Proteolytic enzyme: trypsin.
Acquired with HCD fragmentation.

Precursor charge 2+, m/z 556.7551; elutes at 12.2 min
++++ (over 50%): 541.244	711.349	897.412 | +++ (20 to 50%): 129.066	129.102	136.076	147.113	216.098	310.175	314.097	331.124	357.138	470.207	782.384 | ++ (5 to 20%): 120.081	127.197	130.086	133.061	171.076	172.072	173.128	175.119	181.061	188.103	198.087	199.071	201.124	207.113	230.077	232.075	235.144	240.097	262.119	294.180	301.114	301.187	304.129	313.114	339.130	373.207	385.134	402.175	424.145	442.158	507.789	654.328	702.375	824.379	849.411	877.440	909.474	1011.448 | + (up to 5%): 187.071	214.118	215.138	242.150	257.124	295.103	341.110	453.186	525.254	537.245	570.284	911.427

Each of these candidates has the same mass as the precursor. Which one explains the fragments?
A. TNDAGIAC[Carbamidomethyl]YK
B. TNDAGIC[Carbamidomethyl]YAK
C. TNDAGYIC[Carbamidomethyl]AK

Candidate A.

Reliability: 99%
Labelled peaks:
147.113 → y1
310.175 → y2
470.207 → y3
541.244 → y4
654.328 → y5
711.349 → y6
782.384 → y7
897.412 → y8
1011.448 → y9
216.098 → b2
331.124 → b3
129.102 → y1-H2O
130.086 → y1-NH3
198.087 → b2-H2O
199.071 → b2-NH3
313.114 → b3-H2O
314.097 → b3-NH3
385.134 → b4-NH3
442.158 → b5-NH3
188.103 → a2
129.066 → internal AG
187.071 → internal DA
230.077 → internal ND
232.075 → internal AC[Carbamidomethyl]
242.150 → internal AGI
301.114 → internal NDA
136.076 → imm Y